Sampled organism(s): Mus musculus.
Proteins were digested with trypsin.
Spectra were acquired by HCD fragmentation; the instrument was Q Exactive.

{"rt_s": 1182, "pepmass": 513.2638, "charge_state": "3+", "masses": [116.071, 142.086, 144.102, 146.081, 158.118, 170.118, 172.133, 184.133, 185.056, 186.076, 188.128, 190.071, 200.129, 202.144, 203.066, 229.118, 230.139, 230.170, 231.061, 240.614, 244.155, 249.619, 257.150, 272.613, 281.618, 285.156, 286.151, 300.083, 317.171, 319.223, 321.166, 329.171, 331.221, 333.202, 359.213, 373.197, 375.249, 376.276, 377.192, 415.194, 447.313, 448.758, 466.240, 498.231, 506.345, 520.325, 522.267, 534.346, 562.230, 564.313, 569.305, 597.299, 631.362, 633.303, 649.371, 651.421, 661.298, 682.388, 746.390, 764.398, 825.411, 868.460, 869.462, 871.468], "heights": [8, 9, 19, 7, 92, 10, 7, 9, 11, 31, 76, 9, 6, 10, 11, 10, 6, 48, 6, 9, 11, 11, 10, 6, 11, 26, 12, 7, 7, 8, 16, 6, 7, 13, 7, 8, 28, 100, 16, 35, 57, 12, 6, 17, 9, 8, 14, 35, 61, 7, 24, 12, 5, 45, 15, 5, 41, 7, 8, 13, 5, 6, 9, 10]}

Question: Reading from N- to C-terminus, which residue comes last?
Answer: K, lysine.

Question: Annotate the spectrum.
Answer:
- y1+ +K[TMT6plex], 376.276
- y2+ +A, 447.313
- y3+ +S, 534.346
- y4+ +D, 649.371
- y5+ +D, 764.398
- b2+ +RE, 286.151
- b3+ +E, 415.194
- b4+ +M[Oxidation], 562.230
- b4++, 281.618
- b5+ +V, 661.298
- y4-H2O+, 631.362
- y5-H2O+, 746.390
- b4-CH4SO+, 498.231
- b4-H2O++, 272.613
- b5-CH4SO+, 597.299
- b7-CH4SO+, 825.411
- a5+, 633.303
- whole tag, 230.170

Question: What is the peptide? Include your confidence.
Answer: REEM[Oxidation]VLDDSAK[TMT6plex] (prob. 99%)